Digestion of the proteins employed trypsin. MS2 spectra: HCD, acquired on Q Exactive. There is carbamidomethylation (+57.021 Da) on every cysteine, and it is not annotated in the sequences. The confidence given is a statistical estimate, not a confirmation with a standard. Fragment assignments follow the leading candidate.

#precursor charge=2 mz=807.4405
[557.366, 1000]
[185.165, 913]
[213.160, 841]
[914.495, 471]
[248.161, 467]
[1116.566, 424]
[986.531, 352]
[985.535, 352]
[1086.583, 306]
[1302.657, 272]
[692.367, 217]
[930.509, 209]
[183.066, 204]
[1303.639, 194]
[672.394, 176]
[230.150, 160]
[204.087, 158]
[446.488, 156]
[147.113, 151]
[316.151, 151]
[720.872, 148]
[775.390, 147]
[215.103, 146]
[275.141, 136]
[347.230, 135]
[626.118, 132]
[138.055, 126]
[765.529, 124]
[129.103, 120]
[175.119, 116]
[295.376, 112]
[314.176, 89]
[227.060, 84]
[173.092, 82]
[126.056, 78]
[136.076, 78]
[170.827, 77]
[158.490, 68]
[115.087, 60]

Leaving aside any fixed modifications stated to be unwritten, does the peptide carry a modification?
No, none.

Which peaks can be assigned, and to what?
147.113 → y1+
248.161 → y2+
347.230 → y3+
557.366 → y5+
672.394 → y6+
914.495 → y8+
985.535 → y9+
1086.583 → y10+
1302.657 → y12+
213.160 → b2+
129.103 → y1-H2O+
230.150 → y2-H2O+
692.367 → y13-H2O++
185.165 → a2+
173.092 → internal TA
215.103 → internal VD
316.151 → internal VDT
986.531 → y9+ M+1

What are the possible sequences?
LVVDTTANQDPLVTK
Confidence: high
Also possible: none found